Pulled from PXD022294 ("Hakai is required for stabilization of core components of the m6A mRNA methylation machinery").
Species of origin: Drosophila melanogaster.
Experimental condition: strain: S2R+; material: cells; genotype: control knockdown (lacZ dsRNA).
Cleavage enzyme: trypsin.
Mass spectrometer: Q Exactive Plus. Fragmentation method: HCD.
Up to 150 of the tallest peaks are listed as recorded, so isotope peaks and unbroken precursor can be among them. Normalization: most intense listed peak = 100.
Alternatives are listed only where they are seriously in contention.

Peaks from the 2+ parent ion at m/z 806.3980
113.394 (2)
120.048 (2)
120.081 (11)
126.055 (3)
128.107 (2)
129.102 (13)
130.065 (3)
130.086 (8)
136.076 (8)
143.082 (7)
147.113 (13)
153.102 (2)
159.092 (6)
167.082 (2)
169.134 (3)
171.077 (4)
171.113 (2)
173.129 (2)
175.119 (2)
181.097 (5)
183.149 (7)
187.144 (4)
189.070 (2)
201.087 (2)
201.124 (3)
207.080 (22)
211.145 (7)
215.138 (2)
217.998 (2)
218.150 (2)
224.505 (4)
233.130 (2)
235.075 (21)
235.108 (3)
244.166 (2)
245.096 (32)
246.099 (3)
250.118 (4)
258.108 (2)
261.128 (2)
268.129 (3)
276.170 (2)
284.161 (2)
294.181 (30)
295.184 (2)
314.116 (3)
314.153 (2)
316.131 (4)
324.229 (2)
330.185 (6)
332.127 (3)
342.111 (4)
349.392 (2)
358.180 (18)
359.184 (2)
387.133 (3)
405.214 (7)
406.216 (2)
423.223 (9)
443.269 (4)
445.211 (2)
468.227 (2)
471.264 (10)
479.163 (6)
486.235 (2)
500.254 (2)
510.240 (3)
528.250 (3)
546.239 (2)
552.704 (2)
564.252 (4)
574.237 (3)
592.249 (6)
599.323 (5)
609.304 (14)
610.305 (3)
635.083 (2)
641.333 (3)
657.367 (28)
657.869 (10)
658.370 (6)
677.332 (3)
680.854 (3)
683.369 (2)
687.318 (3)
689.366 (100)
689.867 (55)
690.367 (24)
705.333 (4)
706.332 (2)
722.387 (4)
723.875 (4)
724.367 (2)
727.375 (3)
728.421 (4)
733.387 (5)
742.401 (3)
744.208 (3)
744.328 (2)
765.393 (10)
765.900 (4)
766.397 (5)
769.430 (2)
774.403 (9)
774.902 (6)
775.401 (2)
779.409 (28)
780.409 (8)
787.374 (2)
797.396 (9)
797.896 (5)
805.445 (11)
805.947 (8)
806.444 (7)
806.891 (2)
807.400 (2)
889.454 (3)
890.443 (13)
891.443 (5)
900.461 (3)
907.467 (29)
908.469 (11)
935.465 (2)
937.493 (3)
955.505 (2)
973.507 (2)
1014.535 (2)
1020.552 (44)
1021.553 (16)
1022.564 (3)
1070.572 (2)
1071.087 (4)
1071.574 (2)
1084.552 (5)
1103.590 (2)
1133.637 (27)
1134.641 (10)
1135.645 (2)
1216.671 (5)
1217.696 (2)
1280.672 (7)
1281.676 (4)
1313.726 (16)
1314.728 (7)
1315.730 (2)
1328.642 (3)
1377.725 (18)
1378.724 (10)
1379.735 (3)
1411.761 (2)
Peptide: M[+15.9949]SPM[+15.9949]IIQGLWEFK, confident
PTMs: oxidation on M1 and oxidation on M4; Molecular formula: C74H114N16O20S2; Monoisotopic mass: 1610.7837 Da; Precursor error: -1.4 ppm; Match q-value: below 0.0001; Protein match: RE14391p (Sec63, Q9VS57); Species: Drosophila melanogaster; Observed mass: 1610.781 Da
Interpreted peaks: 120.048 = a1; 120.081 = imm(F); 129.102 = y1-H2O; 130.086 = y1-NH3; 147.113 = y1; 159.092 = imm(W); 171.077 = b2-CH4SO; 171.113 = internal-GL; 207.080 = a2; 233.130 = internal-M[+15.9949]I-CO; 235.075 = b2; 245.096 = internal-PM[+15.9949]; 246.099 = internal-PM[+15.9949] iso1; 261.128 = internal-M[+15.9949]I; 268.129 = b3-CH4SO; 276.170 = y2-H2O; 294.181 = y2; 295.184 = y2 iso1; 314.116 = b3-H2O; 316.131 = internal-WE; 332.127 = b3; 358.180 = internal-PM[+15.9949]I; 359.184 = internal-PM[+15.9949]I iso1; 405.214 = y3-H2O; 406.216 = y3-H2O iso1; 423.223 = y3; 445.211 = internal-SPM[+15.9949]I; 471.264 = internal-PM[+15.9949]II; 479.163 = b4; 486.235 = internal-GLWE; 528.250 = b5-CH4SO; 564.252 = a5; 574.237 = b5-H2O; 592.249 = b5; 599.323 = internal-PM[+15.9949]IIQ; 609.304 = y4; 610.305 = y4 iso1; 641.333 = b6-CH4SO; 657.367 = y11-CH4SO^2; 657.869 = y11-CH4SO^2 iso1; 658.370 = y11-CH4SO^2 iso2; 677.332 = a6; 680.854 = y11-NH3^2; 687.318 = b6-H2O; 689.366 = y11^2; 689.867 = y11^2 iso1; 690.367 = y11^2 iso2; 705.333 = b6; 706.332 = b6 iso1; 722.387 = y5; 723.875 = y12-H2O^2; 724.367 = y12-NH3^2; 774.403 = parent-CH4SO^2; 774.902 = parent-CH4SO^2 iso1; 775.401 = parent-CH4SO^2 iso2; 779.409 = y6; 780.409 = y6 iso1; 797.396 = parent-H2O^2; 797.896 = parent-H2O^2 iso1; 889.454 = y7-H2O; 890.443 = y7-NH3; 891.443 = y7-NH3 iso1; 907.467 = y7; 908.469 = y7 iso1; 1020.552 = y8; 1021.553 = y8 iso1; 1022.564 = y8 iso2; 1133.637 = y9; 1134.641 = y9 iso1; 1135.645 = y9 iso2; 1216.671 = y10-CH4SO; 1280.672 = y10; 1281.676 = y10 iso1; 1313.726 = y11-CH4SO; 1314.728 = y11-CH4SO iso1; 1315.730 = y11-CH4SO iso2; 1377.725 = y11; 1378.724 = y11 iso1; 1379.735 = y11 iso2